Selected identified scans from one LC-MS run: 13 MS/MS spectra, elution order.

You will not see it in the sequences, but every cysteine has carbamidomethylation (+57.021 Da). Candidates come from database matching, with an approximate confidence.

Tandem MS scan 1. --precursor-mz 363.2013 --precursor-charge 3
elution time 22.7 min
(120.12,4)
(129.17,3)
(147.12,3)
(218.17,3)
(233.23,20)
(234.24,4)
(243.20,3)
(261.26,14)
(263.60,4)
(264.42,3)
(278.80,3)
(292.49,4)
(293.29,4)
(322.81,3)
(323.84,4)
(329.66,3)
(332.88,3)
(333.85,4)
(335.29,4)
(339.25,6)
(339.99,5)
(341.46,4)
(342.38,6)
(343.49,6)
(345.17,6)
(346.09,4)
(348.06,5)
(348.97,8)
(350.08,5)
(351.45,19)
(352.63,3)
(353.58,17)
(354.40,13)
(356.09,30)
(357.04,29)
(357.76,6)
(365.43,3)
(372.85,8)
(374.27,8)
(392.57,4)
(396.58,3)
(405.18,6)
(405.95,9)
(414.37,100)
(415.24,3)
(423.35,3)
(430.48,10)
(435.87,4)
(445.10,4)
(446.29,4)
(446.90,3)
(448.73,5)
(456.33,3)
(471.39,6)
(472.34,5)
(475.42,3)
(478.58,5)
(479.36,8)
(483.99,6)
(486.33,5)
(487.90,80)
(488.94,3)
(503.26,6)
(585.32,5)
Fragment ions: 147.12: y1 +K; 414.37: y7(2+); 487.90: y8(2+) +F; 261.26: b2 +LF; 503.26: b4 +NQ; 233.23: a2; 120.12: Imm-F
Assignment: LFNQVHTTK, probability 99%
Modified residues: none; Order not shown by the fragments: N3-Q4, V5-T8

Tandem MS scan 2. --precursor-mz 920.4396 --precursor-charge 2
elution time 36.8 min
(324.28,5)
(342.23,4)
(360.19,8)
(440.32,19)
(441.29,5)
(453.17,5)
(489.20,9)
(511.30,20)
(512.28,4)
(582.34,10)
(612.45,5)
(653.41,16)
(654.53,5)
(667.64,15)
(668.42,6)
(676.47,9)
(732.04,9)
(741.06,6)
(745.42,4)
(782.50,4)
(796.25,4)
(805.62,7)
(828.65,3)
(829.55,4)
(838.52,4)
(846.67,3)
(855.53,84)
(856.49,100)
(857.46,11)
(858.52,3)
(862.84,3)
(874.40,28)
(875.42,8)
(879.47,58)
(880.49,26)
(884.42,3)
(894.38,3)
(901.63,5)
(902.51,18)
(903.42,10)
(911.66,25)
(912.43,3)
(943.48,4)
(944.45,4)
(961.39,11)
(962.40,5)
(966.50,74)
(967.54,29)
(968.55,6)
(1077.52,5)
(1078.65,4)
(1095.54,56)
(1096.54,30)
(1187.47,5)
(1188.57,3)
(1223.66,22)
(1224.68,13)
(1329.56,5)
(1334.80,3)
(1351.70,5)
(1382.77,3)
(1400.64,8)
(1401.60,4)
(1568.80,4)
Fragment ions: 440.32: y4; 511.30: y5 +A; 582.34: y6 +A; 653.41: y7 +A; 782.50: y8 +E; 879.47: y9 +P; 966.50: y10 +S; 1095.54: y11 +E; 1223.66: y12 +K; 612.45: y12(2+); 1351.70: y13 +Q; 676.47: y13(2+); 805.62: y15(2+) +EE; 360.19: b3 +[Acetyl]-STE; 489.20: b4 +E; 745.42: b6 +QK; 874.40: b7 +E; 961.39: b8 +S; 1187.47: b10 +PE; 1329.56: b12 +AA; 1400.64: b13 +A; 1568.80: b15 +PA; 1077.52: y11-H2O; 667.64: y13-H2O(2+); 732.04: y14-H2O(2+); 342.23: b3-H2O; 943.48: b8-H2O; 911.66: precursor-H2O(2+); 441.29: y4+i; 512.28: y5+i; 654.53: y7+i; 875.42: b7+i; 880.49: y9+i; 962.40: b8+i; 967.54: y10+i; 1078.65: y11-H2O+i; 1096.54: y11+i; 1188.57: b10+i; 1224.68: y12+i; 1401.60: b13+i
Assignment: [Acetyl]-STEEQKESPEAAAPAPR, probability 99%
Modified residues: acetylation on the N-terminus; Protein match: Synaptic vesicle membrane protein VAT-1-like protein (CGI_10017469, K1Q9Q6); Order not shown by the fragments: S1-T2, P14-A15, P16-R17

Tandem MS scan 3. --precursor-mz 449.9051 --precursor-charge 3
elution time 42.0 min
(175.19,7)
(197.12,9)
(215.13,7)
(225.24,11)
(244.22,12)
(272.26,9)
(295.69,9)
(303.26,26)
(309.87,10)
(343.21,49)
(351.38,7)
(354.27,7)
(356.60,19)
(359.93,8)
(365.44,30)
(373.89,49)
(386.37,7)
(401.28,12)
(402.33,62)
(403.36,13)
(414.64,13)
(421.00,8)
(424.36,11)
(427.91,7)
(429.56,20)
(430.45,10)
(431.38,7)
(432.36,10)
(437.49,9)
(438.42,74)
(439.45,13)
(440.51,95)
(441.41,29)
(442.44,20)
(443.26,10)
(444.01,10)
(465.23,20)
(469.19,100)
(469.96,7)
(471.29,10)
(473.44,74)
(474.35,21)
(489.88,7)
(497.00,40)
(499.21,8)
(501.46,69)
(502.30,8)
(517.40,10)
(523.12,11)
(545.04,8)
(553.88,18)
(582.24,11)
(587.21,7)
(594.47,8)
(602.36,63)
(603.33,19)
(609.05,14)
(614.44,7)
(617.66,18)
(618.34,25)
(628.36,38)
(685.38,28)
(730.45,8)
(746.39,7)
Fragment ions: 175.19: y1 +R; 303.26: y2 +Q; 402.33: y3 +V; 473.44: y4 +A; 602.36: y5 +E; 730.45: y6 +Q; 497.00: y8(2+) +DF; 553.88: y9(2+) +N; 471.29: b4; 309.87: b5(2+) +F; 746.39: b6 +Q; 373.89: b6(2+); 438.42: b7(2+) +E; 225.24: b2-NH3; 403.36: y3+i; 474.35: y4+i; 603.33: y5+i
Assignment: LKNDFQEAVQR, probability 99%
Modified residues: none; Order not shown by the fragments: L1-K2

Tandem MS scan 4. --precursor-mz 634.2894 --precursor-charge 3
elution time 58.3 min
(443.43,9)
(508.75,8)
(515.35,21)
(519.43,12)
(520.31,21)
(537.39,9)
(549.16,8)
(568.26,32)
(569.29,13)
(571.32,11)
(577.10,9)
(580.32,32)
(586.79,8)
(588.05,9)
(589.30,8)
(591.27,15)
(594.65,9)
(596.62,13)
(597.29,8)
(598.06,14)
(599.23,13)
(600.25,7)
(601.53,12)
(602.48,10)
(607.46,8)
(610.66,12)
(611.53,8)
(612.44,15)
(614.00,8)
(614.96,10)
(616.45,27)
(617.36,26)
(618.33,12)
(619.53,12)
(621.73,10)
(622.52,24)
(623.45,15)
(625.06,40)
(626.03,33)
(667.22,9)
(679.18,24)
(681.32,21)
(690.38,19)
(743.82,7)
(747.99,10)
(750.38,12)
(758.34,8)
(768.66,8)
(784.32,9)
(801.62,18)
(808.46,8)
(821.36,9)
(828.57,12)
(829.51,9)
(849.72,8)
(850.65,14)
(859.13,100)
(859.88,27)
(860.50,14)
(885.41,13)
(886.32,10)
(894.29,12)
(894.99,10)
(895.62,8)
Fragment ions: 568.26: y4; 681.32: y5 +I; 828.57: y6 +F; 885.41: y7 +G; 801.62: y13(2+); 859.13: y14(2+) +D; 508.75: b9(2+); 537.39: b10(2+) +G; 569.29: y4+i
Assignment: LADCKPTTEGFICTCK, probability 98%
Modified residues: only the fixed ones; Order not shown by the fragments: L1-A2, C4-E9, C13-K16

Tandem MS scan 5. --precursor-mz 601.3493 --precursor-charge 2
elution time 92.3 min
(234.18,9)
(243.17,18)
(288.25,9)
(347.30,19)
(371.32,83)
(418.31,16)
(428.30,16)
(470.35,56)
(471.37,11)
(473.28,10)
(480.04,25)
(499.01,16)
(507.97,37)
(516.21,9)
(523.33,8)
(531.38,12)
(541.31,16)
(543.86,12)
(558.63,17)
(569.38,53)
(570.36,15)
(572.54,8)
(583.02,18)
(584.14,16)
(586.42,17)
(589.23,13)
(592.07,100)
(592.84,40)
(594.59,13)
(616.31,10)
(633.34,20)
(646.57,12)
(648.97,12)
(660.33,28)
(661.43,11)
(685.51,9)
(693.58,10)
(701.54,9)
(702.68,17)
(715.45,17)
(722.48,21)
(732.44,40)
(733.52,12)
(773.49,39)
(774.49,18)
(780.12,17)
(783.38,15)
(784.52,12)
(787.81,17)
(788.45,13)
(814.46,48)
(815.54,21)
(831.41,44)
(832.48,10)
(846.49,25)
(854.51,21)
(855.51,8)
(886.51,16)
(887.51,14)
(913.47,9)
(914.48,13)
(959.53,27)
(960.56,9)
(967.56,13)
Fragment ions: 371.32: y3 +PVR; 470.35: y4 +V; 569.38: y5 +V; 732.44: y6 +Y; 846.49: y7 +N; 959.53: y8 +L; 243.17: b2 +LE; 633.34: b5 +LNY; 831.41: b7 +VV; 616.31: b5-NH3; 814.46: b7-NH3; 715.45: y6-NH3 or b6-NH3; 592.07: precursor-H2O(2+); 471.37: y4+i; 570.36: y5+i; 733.52: y6+i; 815.54: b7-NH3+i; 832.48: b7+i; 960.56: y8+i
Assignment: LELNYVVPVR, probability 99%
Modified residues: none; Order not shown by the fragments: L1-E2, P8-R10

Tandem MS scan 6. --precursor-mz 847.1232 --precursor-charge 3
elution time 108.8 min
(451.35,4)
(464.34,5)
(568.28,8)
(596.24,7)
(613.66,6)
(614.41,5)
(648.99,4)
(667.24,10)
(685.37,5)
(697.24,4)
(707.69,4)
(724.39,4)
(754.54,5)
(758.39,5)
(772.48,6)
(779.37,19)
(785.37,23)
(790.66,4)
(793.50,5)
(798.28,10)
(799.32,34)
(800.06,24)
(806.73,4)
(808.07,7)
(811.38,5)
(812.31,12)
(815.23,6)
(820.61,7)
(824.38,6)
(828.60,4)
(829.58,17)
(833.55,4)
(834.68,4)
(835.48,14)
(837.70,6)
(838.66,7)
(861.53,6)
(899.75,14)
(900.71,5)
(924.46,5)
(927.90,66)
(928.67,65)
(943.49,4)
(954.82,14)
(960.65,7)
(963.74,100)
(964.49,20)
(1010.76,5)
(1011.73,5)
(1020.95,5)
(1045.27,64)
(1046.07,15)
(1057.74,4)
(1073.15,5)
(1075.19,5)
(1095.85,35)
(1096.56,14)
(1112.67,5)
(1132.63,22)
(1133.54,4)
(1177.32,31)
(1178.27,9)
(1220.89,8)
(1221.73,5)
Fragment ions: 1112.67: y11; 799.32: y16(2+); 899.75: y18(2+) +LS; 927.90: y19(2+) +G; 963.74: y20(2+) +A; 1045.27: y21(2+) +Y; 1095.85: y22(2+) +T; 1177.32: y23(2+) +Y; 785.37: y23(3+); 1220.89: y24(2+) +S; 451.35: b4; 685.37: b6 +YA; 954.82: y20-H2O(2+); 596.24: b5-H2O; 667.24: b6-H2O; 724.39: b7-H2O; 924.46: b9-H2O; 798.28: b16-H2O(2+) or b16-NH3(2+)
Assignment: VSYTYAGLSGESVLGKPEVVSVIGK, probability 90%
Modified residues: none; Protein match: Transmembrane protein 43 (A0A8W8LNY9); Order not shown by the fragments: L8-S9, G10-L14, G15-K25

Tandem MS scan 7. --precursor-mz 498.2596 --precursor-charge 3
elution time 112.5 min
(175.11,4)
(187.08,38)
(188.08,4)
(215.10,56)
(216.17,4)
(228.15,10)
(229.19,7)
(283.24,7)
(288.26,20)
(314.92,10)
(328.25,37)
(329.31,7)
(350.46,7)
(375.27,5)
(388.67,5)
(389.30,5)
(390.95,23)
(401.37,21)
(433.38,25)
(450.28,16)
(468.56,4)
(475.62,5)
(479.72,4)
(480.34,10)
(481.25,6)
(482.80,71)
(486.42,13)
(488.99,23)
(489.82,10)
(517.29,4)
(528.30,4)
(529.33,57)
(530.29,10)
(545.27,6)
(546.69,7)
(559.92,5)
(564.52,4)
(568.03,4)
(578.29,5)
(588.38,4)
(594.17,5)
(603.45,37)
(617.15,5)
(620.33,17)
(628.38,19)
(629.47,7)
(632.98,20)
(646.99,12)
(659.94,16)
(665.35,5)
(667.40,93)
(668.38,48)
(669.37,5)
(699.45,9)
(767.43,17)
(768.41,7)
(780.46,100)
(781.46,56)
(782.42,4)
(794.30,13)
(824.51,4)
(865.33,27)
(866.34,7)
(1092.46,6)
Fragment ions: 175.11: y1 +R; 288.26: y2 +L; 401.37: y3 +L; 529.33: y4 +Q; 628.38: y5 +V; 314.92: y5(2+); 699.45: y6 +A; 350.46: y6(2+); 632.98: y11(2+); 578.29: b5; 665.35: b6 +S; 794.30: b7 +E; 865.33: b8 +A; 433.38: b8(2+); 482.80: b9(2+) +V; 1092.46: b10 +Q; 546.69: b10(2+); 603.45: b11(2+) +L; 659.94: b12(2+) +L; 388.67: b7-H2O(2+); 530.29: y4+i; 629.47: y5+i; 866.34: b8+i
Assignment: VEFDSSEAVQLLR, probability 99%
Modified residues: none; Order not shown by the fragments: V1-E2, F3-S5

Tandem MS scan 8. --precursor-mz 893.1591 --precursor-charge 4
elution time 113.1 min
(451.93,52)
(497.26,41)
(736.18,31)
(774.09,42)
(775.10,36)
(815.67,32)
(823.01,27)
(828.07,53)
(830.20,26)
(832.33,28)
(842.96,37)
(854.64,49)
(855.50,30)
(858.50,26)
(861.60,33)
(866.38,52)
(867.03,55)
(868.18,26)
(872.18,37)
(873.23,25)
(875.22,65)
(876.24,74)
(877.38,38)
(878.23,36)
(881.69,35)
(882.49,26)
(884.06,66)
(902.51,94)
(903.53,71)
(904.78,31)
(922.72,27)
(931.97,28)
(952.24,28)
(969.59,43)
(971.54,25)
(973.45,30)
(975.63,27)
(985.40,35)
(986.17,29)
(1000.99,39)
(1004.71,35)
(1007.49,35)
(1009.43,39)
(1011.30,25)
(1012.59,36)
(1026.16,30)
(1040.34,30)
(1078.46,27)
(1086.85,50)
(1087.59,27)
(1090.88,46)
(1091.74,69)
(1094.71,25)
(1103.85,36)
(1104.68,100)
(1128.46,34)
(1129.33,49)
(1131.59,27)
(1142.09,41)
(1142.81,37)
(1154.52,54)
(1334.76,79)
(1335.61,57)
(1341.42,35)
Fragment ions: 902.51: y8; 973.45: y9 +A; 1012.59: y18(2+); 1341.42: y24(2+); 985.40: y27(3+) +ASN; 774.09: b15(2+); 875.22: b17(2+) +SD; 736.18: b21(3+); 1334.76: b25(2+); 971.54: b27(3+) +PF; 1142.09: b32(3+); 1094.71: b21-H2O(2+)
Assignment: RSGNSDASNPADMNESDLSEKFEDAPFSPTIIK, probability 90%
Modified residues: none; Protein match: Uncharacterized protein (A0A8W8MI54); Order not shown by the fragments: R1-D6, A7-N9, P10-E15, S16-D17, L18-K21, F22-D24, P26-F27, S28-I32

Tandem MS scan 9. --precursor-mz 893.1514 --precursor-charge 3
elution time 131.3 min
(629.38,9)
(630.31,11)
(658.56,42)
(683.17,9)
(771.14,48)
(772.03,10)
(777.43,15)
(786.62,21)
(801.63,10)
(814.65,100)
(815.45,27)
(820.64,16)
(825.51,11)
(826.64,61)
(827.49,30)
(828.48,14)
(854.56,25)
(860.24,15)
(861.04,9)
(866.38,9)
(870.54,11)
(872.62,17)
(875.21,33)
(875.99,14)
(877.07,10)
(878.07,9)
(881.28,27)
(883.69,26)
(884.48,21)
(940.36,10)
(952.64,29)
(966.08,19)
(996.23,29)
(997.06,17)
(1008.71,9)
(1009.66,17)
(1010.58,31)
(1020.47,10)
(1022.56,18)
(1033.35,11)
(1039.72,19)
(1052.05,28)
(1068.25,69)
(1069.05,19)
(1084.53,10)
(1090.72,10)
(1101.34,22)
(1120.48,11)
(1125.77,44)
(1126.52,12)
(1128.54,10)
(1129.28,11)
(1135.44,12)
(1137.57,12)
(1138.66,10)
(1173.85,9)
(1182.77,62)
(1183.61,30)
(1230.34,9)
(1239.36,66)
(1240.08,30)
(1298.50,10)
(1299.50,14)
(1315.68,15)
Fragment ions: 1315.68: y13; 658.56: y13(2+); 771.14: y15(2+) +PK; 814.65: y16(2+) +S; 952.64: y18(2+) +LY; 996.23: y19(2+) +S; 1039.72: y20(2+) +S; 1068.25: y21(2+) +G; 1125.77: y22(2+) +D; 1182.77: y23(2+) +N; 1239.36: y24(2+) +L; 826.64: y24(3+); 1137.57: b11; 1120.48: b11-NH3; 1138.66: b11+i
Assignment: VTLNDGSSLYSPKPPSSGAVLSFILK, probability 90%
Modified residues: none; Protein match: Gamma-glutamyltranspeptidase 1 (CGI_10018218, K1QBZ0); Order not shown by the fragments: V1-T2, L9-Y10, P12-K13, P14-K26

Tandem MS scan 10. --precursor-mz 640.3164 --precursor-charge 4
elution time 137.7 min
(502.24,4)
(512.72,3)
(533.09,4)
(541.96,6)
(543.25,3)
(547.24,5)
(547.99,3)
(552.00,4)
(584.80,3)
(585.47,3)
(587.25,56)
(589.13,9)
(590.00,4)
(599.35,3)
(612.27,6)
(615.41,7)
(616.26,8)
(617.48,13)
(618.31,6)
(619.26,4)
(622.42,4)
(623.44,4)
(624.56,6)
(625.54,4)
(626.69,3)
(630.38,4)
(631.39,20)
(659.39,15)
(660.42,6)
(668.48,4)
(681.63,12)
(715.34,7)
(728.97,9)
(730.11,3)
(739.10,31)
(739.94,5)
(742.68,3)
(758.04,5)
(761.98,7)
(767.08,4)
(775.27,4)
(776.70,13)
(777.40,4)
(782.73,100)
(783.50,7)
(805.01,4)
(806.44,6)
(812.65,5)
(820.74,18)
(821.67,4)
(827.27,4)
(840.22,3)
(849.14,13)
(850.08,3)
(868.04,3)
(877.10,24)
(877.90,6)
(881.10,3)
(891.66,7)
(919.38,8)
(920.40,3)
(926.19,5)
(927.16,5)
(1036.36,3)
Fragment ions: 659.39: y6; 806.44: y7 +F; 681.63: y12(2+); 739.10: y13(2+) +D; 849.14: y15(2+) +GY; 782.73: y21(3+); 543.25: b5; 715.34: b7 +GD; 919.38: b9 +FG; 877.10: b16(2+); 820.74: y14(2+) or y22(3+); 660.42: y6+i; 920.40: b9+i
Assignment: VISNEGDFGYDALKNEFGNLVEK, probability 99%
Modified residues: none; Order not shown by the fragments: V1-I2, S3-E5, G6-D7, A12-E16, G18-K23

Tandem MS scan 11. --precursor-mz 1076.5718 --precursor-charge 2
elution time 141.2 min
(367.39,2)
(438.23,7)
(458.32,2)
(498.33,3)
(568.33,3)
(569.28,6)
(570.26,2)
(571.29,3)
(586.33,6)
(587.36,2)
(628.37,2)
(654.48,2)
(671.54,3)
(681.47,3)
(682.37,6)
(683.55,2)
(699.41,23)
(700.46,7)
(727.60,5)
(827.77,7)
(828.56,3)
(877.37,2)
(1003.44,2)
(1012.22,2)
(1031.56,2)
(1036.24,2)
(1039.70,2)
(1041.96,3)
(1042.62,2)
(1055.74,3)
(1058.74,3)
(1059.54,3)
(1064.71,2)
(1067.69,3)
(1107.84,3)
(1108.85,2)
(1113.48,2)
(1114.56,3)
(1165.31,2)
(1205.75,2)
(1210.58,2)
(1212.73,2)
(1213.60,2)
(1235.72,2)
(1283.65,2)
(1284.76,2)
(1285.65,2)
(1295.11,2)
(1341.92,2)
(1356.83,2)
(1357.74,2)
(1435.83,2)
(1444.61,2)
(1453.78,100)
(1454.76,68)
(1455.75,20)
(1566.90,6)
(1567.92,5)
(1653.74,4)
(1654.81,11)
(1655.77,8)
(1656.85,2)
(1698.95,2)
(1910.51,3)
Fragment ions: 1031.56: y9; 1356.83: y12 +PEV; 1453.78: y13 +P; 727.60: y13(2+); 1566.90: y14 +I; 586.33: b6; 699.41: b7 +I; 1113.48: y10-NH3; 1435.83: y13-H2O; 367.39: b4-NH3; 438.23: b5-NH3; 568.33: b6-H2O; 569.28: b6-NH3; 681.47: b7-H2O; 682.37: b7-NH3; 1654.81: a16; 1067.69: precursor-H2O(2+); 570.26: b6-NH3+i; 587.36: b6+i; 683.55: b7-NH3+i; 700.46: b7+i; 1357.74: y12+i; 1454.76: y13+i; 1567.92: y14+i
Assignment: QIAAAMIPPEVIDDSMILPK, probability 90%
Modified residues: none; Protein match: NADH dehydrogenase [ubiquinone] 1 alpha subcomplex assembly factor 3 (A0A8W8HVX4); Order not shown by the fragments: Q1-M6, P9-V11, I12-K20

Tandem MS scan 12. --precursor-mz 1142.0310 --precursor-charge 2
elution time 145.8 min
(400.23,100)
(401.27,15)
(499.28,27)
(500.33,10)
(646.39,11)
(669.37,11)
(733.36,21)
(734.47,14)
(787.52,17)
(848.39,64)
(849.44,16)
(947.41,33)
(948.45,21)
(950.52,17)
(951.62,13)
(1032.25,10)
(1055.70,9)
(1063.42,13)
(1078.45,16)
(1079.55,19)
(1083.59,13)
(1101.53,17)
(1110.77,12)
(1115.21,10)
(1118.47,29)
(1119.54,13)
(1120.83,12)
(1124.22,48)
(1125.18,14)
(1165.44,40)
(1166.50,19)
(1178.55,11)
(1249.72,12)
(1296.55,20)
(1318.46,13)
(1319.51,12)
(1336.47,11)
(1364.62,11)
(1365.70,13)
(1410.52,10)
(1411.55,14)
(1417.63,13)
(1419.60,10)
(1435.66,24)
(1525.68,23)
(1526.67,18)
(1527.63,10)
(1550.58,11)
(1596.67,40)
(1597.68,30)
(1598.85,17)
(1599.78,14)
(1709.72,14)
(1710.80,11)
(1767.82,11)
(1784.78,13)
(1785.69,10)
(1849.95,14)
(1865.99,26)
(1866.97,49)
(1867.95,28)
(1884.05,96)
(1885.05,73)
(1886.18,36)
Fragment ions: 400.23: y3 +PQR; 499.28: y4 +V; 646.39: y5 +F; 733.36: y6 +S; 848.39: y7 +D; 947.41: y8 +V; 1078.45: y9 +M; 1165.44: y10 +S; 1296.55: y11 +M; 1410.52: y12 +N; 1525.68: y13 +D; 1596.67: y14 +A; 1709.72: y15 +L; 1118.47: b10; 1336.47: b12 +SM; 1435.66: b13 +V; 1550.58: b14 +D; 1784.78: b16 +SF; 669.37: b6-H2O; 1101.53: b10-NH3; 1318.46: b12-H2O; 1417.63: b13-H2O; 401.27: y3+i; 500.33: y4+i; 849.44: y7+i; 948.45: y8+i; 1119.54: b10+i; 1166.50: y10+i; 1526.67: y13+i; 1597.68: y14+i; 1710.80: y15+i; 1785.69: b16+i
Assignment: AWNTTLADNMSMVDSFVPQR, probability 99%
Modified residues: none; Order not shown by the fragments: A1-T5, P18-R20

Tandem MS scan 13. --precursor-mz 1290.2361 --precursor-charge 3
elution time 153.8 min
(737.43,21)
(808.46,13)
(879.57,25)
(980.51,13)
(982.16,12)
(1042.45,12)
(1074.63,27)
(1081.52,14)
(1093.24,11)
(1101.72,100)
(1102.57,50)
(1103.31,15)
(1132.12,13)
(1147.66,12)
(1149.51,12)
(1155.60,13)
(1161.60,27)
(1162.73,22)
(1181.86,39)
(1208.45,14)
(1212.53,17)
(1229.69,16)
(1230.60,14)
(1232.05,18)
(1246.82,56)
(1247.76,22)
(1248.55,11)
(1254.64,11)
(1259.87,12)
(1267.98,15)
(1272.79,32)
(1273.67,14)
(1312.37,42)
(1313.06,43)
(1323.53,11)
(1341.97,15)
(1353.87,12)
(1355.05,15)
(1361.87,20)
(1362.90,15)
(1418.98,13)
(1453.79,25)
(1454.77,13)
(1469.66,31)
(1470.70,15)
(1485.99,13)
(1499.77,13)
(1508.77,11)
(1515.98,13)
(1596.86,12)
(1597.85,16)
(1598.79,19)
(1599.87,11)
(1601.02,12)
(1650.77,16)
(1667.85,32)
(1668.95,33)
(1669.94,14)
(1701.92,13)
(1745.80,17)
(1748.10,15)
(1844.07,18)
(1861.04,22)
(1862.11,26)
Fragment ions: 1074.63: y9; 1161.60: y10 +S; 1453.79: y12 +YE; 1101.72: y18(2+); 1181.86: y19(2+) +C; 1232.05: y20(2+) +T; 1312.37: y21(2+) +C; 1361.87: y22(2+) +V; 1596.86: y26(2+); 1147.66: b10; 1246.82: b11 +V; 1667.85: b14 +CTC; 1355.05: b22(2+); 1598.79: y13-H2O; 1229.69: b11-NH3; 1650.77: b14-NH3; 1162.73: y10+i; 1230.60: b11-NH3+i; 1247.76: b11+i; 1454.77: y12+i; 1599.87: y13-H2O+i; 1668.95: b14+i
Assignment: IDDIYGDQNLVCTCPPMEMYYESPFVDELAQR, probability 90%
Modified residues: only the fixed ones; Order not shown by the fragments: I1-G6, D7-L10, P15-Y20, Y21-E22, P24-R32

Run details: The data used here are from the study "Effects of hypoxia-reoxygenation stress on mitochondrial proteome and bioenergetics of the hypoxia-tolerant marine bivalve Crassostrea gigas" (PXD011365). The sample comes from Magallana gigas. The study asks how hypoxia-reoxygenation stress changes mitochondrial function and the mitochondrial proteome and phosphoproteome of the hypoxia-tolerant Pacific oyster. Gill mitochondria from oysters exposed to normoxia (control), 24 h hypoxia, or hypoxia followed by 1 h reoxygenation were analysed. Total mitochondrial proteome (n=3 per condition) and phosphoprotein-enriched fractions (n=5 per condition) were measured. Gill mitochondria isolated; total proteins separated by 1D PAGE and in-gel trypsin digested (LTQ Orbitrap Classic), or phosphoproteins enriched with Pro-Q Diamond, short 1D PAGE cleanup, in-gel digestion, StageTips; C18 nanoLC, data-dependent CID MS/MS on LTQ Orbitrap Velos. Sample details: material: gill mitochondria; extract: phosphoprotein-enriched mitochondrial proteins. Protease: trypsin. Fragmented by CID. The fragment scans are low resolution (about ±0.5 m/z).